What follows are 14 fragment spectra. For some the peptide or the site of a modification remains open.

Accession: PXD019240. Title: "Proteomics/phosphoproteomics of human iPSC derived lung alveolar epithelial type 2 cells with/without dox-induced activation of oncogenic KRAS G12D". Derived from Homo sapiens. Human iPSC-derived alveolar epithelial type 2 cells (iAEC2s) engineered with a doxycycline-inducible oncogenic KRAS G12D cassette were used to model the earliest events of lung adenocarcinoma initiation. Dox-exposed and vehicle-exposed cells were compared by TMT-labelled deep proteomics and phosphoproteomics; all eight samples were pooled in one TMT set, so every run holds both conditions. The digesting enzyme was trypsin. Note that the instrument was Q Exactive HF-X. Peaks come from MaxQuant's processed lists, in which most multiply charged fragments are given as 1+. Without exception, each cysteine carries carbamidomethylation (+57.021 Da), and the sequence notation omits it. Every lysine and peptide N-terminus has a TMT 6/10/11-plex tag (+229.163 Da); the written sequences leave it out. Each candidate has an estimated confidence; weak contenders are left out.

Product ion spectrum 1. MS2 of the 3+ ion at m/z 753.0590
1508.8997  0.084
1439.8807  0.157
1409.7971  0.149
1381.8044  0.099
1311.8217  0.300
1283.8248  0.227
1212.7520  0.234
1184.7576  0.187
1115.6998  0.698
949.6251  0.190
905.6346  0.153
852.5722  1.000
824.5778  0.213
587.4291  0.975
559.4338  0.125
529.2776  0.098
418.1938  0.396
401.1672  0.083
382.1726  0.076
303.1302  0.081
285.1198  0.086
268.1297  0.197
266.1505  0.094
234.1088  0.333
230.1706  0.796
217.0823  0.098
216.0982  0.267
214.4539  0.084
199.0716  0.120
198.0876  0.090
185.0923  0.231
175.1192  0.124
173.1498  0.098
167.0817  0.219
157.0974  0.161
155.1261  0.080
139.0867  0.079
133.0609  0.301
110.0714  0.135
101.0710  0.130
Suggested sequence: KPPAPPS[Phospho]PVQSQSPSTN 95%
Cleavages seen: 7 of 16; Organism: Homo sapiens
Fragment assignments: 101.0710 = immonium Q; 133.0609 = y1; 157.0974 = int(SP-CO); 167.0817 = int(SP-H2O); 185.0923 = int(SP); 216.0982 = y2-H2O; 217.0823 = y2-NH3; 230.1706 = whole tag; 234.1088 = y2; 266.1505 = int(PPA); 303.1302 = y3-H2O; 401.1672 = y4-NH3; 418.1938 = y4; 559.4338 = a1; 587.4291 = b1; 824.5778 = a4; 852.5722 = b4; 949.6251 = b5; 1115.6998 = b7-H3PO4; 1212.7520 = b8-H3PO4; 1311.8217 = b9-H3PO4; 1381.8044 = a9; 1409.7971 = b9; 1439.8807 = b10-H3PO4

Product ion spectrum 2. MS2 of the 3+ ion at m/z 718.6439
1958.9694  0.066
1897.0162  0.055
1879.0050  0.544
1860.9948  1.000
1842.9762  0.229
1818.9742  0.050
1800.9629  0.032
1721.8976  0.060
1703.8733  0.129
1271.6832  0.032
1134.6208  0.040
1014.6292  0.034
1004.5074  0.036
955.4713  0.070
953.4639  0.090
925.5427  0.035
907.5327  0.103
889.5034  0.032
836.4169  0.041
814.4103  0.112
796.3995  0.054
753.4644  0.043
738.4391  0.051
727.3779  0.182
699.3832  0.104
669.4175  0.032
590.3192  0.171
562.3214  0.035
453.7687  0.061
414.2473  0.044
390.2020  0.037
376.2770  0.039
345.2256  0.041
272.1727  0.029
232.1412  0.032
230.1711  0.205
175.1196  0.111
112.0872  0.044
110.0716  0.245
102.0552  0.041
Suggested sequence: CSLHSAS[Phospho]PAS[Phospho]VRS[Phospho]LGR 90%
Cleavages seen: 7 of 15; Organism: Homo sapiens
Fragment assignments: 110.0716 = immonium H; 112.0872 = immonium R-NH3; 175.1196 = y1; 230.1711 = whole tag; 232.1412 = y2; 345.2256 = y3; 390.2020 = b1; 414.2473 = y4-H3PO4; 562.3214 = a3; 590.3192 = b3; 669.4175 = y6-H3PO4; 699.3832 = a4; 727.3779 = b4; 796.3995 = b5-H2O; 814.4103 = b5; 836.4169 = y7-H3PO4; 1004.5074 = y9-H3PO4

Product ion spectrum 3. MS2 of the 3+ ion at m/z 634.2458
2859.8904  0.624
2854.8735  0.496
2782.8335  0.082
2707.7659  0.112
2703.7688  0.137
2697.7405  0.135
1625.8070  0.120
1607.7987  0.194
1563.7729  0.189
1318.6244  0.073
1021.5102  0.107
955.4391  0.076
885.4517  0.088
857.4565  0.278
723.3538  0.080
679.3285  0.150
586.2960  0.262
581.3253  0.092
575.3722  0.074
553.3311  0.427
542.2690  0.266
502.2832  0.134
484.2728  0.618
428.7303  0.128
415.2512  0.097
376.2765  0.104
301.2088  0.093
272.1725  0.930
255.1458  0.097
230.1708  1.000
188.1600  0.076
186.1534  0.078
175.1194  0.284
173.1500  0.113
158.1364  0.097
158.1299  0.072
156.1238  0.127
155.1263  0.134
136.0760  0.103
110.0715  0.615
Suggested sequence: AGGSPAS[Phospho]Y[Phospho]HGSTS[Phospho]PR 65%; else AGGS[Phospho]PASY[Phospho]HGSTS[Phospho]PR 10%; else AGGSPAS[Phospho]Y[Phospho]HGS[Phospho]TSPR 5%; else something unlisted 20%
The site of the modification is ambiguous.
Fragment assignments for the leading candidate: 110.0715 = immonium H; 136.0760 = immonium Y; 175.1194 = y1; 230.1708 = whole tag; 255.1458 = y2-NH3; 272.1725 = y2; 301.2088 = b1; 415.2512 = b3; 484.2728 = b4-H2O; 502.2832 = b4; 581.3253 = b5-H2O; 586.2960 = y6-H3PO4; 723.3538 = y7-H3PO4

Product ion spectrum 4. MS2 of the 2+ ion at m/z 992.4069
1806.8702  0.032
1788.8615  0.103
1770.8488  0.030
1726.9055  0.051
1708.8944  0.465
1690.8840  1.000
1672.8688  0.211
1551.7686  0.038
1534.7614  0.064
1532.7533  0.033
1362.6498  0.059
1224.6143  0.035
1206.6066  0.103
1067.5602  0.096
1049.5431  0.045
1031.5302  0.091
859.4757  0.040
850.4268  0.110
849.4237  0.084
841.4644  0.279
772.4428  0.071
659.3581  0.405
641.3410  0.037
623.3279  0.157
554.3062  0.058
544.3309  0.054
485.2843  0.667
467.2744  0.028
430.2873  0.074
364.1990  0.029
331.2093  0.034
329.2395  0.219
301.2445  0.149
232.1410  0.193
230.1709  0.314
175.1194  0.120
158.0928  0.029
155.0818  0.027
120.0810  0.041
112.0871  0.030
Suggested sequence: VTNDIS[Phospho]PES[Phospho]S[Phospho]PGVGR 65%; else something unlisted 35%
Fragment assignments: 112.0871 = immonium R-NH3; 155.0818 = int(PG); 158.0928 = y1-NH3; 175.1194 = y1; 230.1709 = whole tag; 232.1410 = y2; 301.2445 = a1; 329.2395 = b1; 331.2093 = y3; 430.2873 = b2; 485.2843 = y5; 544.3309 = b3; 554.3062 = y6-H3PO4; 641.3410 = b4-H2O; 659.3581 = b4; 772.4428 = b5; 841.4644 = b6-H3PO4; 1067.5602 = b8-H3PO4

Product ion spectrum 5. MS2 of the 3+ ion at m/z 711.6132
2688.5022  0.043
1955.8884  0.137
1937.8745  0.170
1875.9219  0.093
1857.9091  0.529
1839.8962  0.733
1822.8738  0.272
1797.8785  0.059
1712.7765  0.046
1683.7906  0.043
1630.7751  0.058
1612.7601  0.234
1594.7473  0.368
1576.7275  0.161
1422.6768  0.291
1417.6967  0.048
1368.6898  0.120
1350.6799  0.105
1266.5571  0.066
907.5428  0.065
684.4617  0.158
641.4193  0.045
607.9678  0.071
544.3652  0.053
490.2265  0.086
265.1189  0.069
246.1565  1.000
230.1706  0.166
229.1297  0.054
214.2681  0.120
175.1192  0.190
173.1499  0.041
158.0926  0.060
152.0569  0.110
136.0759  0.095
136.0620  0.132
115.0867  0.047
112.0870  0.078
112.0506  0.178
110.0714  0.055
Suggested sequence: RAS[Phospho]VRGS[Phospho]S[Phospho]EEDEDAR 45%; else something unlisted 55%
Fragment assignments: 112.0870 = immonium R-NH3; 158.0926 = y1-NH3; 175.1192 = y1; 229.1297 = y2-NH3; 230.1706 = whole tag; 246.1565 = y2; 490.2265 = y4

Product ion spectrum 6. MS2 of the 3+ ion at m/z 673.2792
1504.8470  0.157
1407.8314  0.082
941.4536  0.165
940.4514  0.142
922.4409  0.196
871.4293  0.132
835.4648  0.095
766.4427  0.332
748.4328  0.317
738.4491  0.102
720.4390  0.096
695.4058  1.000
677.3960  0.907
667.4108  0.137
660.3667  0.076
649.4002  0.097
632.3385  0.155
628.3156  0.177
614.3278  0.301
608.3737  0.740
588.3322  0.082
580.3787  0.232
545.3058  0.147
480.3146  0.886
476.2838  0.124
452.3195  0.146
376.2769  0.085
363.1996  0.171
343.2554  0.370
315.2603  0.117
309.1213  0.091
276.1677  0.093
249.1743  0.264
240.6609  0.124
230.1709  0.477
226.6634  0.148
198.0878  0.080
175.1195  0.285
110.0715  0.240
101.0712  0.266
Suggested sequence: LHQSAS[Phospho]S[Phospho]STSS[Phospho]LSTR 20%; else LHQSASS[Phospho]S[Phospho]TSS[Phospho]LSTR 20%; else LHQSAS[Phospho]SS[Phospho]TSS[Phospho]LSTR 15%; else LHQSAS[Phospho]SST[Phospho]SS[Phospho]LSTR 10%; else something unlisted 35%
The site of the modification is ambiguous.
Fragment assignments for the leading candidate: 101.0712 = immonium Q; 110.0715 = immonium H; 175.1195 = y1; 230.1709 = whole tag; 240.6609 = b2(2+); 276.1677 = y2; 315.2603 = a1; 343.2554 = b1; 363.1996 = y3; 452.3195 = a2; 476.2838 = y4; 480.3146 = b2; 545.3058 = y5-H3PO4; 580.3787 = a3; 608.3737 = b3; 632.3385 = y6-H3PO4; 667.4108 = a4; 677.3960 = b4-H2O; 695.4058 = b4; 738.4491 = a5; 748.4328 = b5-H2O; 766.4427 = b5; 835.4648 = b6-H3PO4

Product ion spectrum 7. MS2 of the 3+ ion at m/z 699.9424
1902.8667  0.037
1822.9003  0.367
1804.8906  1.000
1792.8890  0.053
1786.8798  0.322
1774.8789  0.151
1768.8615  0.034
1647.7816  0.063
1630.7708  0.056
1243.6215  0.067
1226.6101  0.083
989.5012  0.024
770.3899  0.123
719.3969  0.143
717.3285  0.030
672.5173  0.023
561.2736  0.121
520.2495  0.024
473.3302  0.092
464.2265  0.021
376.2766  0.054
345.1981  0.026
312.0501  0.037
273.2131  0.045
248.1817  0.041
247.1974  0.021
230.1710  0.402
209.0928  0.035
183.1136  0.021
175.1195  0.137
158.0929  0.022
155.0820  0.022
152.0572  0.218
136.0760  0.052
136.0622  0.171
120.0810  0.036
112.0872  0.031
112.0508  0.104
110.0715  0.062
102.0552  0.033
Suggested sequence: DTDS[Phospho]SVAS[Phospho]EVRS[Phospho]GYR 30%; else DTDSS[Phospho]VAS[Phospho]EVRS[Phospho]GYR 20%; else something unlisted 50%
The site of the modification is ambiguous.
Fragment assignments for the leading candidate: 102.0552 = immonium E; 112.0872 = immonium R-NH3; 136.0760 = immonium Y; 158.0929 = y1-NH3; 175.1195 = y1; 230.1710 = whole tag; 345.1981 = b1; 464.2265 = y4-H3PO4; 561.2736 = b3; 717.3285 = b5-H3PO4; 719.3969 = y6-H3PO4

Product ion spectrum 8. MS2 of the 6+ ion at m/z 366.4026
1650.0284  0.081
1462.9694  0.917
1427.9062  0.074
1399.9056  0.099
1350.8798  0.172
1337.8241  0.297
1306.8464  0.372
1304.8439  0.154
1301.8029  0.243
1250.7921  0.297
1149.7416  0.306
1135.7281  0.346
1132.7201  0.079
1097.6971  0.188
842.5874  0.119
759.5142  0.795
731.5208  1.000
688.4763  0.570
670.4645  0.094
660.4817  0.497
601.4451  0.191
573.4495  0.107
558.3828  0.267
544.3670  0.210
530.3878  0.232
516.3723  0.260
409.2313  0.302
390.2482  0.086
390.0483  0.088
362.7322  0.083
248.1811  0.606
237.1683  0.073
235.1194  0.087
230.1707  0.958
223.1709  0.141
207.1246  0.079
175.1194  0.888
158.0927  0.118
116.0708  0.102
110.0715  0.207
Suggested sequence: unidentified

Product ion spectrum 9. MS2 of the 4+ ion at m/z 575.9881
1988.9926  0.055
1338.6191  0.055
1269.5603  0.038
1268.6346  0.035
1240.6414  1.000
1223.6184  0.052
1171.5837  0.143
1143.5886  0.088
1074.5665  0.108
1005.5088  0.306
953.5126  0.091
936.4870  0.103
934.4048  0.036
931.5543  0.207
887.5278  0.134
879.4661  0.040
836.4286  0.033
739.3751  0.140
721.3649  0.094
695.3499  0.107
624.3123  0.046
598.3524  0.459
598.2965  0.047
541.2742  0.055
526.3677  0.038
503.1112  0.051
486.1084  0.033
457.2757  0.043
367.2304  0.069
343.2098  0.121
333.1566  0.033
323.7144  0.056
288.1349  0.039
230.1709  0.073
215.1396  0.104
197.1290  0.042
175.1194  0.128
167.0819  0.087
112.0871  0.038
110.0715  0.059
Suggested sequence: RPDHSGGS[Phospho]PS[Phospho]PPTS[Phospho]EPAR 85%; else RPDHSGGS[Phospho]PS[Phospho]PPT[Phospho]SEPAR 10%
The site of the modification is ambiguous.
Cleavages seen: 6 of 17; Organism: Homo sapiens
Fragment assignments for the leading candidate: 110.0715 = immonium H; 112.0871 = immonium R-NH3; 175.1194 = y1; 230.1709 = whole tag; 343.2098 = y3; 541.2742 = y5-H3PO4; 598.3524 = b3; 739.3751 = y7-H3PO4; 836.4286 = y8-H3PO4; 879.4661 = b6; 934.4048 = y8; 936.4870 = b7; 1005.5088 = b8-H3PO4; 1269.5603 = b10-H3PO4

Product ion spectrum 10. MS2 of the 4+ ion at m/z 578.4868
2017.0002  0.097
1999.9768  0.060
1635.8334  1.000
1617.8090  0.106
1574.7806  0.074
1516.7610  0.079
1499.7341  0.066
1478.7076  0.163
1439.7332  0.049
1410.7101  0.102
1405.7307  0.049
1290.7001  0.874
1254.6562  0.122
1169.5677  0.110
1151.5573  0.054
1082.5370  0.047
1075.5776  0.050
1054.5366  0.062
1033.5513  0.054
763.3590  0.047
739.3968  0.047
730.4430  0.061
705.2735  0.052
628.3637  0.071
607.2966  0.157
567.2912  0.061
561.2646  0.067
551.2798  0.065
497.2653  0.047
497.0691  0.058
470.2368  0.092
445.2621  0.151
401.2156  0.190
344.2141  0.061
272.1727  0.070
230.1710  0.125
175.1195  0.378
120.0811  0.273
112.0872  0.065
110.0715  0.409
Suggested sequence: NTPSQHS[Phospho]HS[Phospho]IQHS[Phospho]PER 25%; else NTPS[Phospho]QHSHS[Phospho]IQHS[Phospho]PER 25%; else NTPS[Phospho]QHS[Phospho]HSIQHS[Phospho]PER 20%; else something unlisted 30%
The site of the modification is ambiguous.
Fragment assignments for the leading candidate: 110.0715 = immonium H; 112.0872 = immonium R-NH3; 175.1195 = y1; 230.1710 = whole tag; 344.2141 = b1; 401.2156 = y3; 445.2621 = b2; 470.2368 = y4-H3PO4; 607.2966 = y5-H3PO4; 705.2735 = y5; 739.3968 = b5-H2O

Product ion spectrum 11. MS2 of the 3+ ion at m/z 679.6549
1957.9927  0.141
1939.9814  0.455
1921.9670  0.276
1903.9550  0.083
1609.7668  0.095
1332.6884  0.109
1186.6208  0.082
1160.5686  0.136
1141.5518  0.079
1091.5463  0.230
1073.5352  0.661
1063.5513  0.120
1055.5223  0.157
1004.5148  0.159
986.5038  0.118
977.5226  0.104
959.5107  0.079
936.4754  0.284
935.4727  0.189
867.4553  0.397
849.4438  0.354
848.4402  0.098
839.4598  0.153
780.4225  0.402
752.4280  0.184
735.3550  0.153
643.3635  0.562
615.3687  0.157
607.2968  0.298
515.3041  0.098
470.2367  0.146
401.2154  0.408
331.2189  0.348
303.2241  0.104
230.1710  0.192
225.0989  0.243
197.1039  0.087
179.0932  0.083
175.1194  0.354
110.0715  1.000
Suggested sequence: TPSQHSHSIQHS[Phospho]PER 99%
Cleavages seen: 10 of 14; Organism: Homo sapiens
Fragment assignments: 110.0715 = immonium H; 175.1194 = y1; 197.1039 = int(HS-CO); 225.0989 = int(HS); 230.1710 = whole tag; 303.2241 = a1; 331.2189 = b1; 401.2154 = y3; 470.2367 = y4-H3PO4; 515.3041 = b3; 607.2968 = y5-H3PO4; 615.3687 = a4; 643.3635 = b4; 735.3550 = y6-H3PO4; 752.4280 = a5; 780.4225 = b5; 839.4598 = a6; 848.4402 = y7-H3PO4; 849.4438 = b6-H2O; 867.4553 = b6; 935.4727 = y8-H3PO4; 986.5038 = b7-H2O; 1004.5148 = b7; 1063.5513 = a8; 1073.5352 = b8-H2O; 1091.5463 = b8; 1186.6208 = b9-H2O; 1332.6884 = b10

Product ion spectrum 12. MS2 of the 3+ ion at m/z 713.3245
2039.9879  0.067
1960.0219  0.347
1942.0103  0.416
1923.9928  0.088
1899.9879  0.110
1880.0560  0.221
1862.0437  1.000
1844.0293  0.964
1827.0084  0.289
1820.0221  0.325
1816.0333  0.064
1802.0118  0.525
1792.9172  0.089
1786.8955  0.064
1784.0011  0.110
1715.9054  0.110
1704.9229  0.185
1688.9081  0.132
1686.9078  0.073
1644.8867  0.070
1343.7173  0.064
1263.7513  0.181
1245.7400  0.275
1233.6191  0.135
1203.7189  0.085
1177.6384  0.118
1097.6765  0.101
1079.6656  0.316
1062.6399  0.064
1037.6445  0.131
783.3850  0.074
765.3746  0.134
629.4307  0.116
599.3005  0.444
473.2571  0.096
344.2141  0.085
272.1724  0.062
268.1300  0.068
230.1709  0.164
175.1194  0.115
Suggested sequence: NEGS[Phospho]PS[Phospho]PRQS[Phospho]PKR 95%
Cleavages seen: 5 of 12; Organism: Homo sapiens
Fragment assignments: 175.1194 = y1; 230.1709 = whole tag; 344.2141 = b1; 473.2571 = b2; 599.3005 = b4-H3PO4; 629.4307 = y3; 1079.6656 = y7-H3PO4; 1177.6384 = y7; 1343.7173 = y9-H3PO4

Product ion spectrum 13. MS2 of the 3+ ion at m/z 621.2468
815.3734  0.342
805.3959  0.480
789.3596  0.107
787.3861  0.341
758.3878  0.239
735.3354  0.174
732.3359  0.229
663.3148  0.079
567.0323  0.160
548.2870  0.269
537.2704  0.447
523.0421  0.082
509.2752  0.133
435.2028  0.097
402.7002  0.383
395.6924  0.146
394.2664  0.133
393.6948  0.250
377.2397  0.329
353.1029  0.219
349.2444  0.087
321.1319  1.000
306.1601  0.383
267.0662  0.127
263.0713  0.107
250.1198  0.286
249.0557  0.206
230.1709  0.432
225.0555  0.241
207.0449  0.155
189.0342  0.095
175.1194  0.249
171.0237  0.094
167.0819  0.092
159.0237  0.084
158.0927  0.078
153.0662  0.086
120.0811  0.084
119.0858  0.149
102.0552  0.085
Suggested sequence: FCES[Phospho]PTS[Phospho]DLEMR via the M+1 peak 80%; else FCES[Phospho]PT[Phospho]SDLEMR via the M+1 peak 5%; else something unlisted 15%
The site of the modification is ambiguous.
Organism: Homo sapiens
Fragment assignments for the leading candidate: 102.0552 = immonium E; 120.0811 = immonium F; 158.0927 = y1-NH3; 175.1194 = y1; 230.1709 = whole tag; 306.1601 = y2; 349.2444 = a1; 377.2397 = b1; 435.2028 = y3; 509.2752 = a2; 537.2704 = b2; 548.2870 = y4; 663.3148 = y5; 732.3359 = y6-H3PO4; 735.3354 = b4-H3PO4

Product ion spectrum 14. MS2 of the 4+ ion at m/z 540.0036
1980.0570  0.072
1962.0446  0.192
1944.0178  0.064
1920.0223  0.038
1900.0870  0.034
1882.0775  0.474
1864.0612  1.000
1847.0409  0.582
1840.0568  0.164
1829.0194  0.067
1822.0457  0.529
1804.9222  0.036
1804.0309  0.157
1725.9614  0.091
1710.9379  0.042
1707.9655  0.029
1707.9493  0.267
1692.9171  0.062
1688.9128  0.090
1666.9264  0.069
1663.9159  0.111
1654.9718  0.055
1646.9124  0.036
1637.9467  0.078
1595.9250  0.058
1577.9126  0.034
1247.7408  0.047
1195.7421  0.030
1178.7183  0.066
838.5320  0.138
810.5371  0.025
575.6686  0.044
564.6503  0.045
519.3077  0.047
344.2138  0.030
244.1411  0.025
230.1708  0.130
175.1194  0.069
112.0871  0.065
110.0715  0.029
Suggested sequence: NHKPSRS[Phospho]FS[Phospho]RS[Phospho]R 65%; else NHKPS[Phospho]RSFS[Phospho]RS[Phospho]R 15%; else NHKPS[Phospho]RS[Phospho]FSRS[Phospho]R 5%; else something unlisted 15%
The site of the modification is ambiguous.
Organism: Homo sapiens
Fragment assignments for the leading candidate: 110.0715 = immonium H; 112.0871 = immonium R-NH3; 175.1194 = y1; 230.1708 = whole tag; 244.1411 = y2-H3PO4; 344.2138 = b1; 810.5371 = a3; 838.5320 = b3; 1178.7183 = b6; 1247.7408 = b7-H3PO4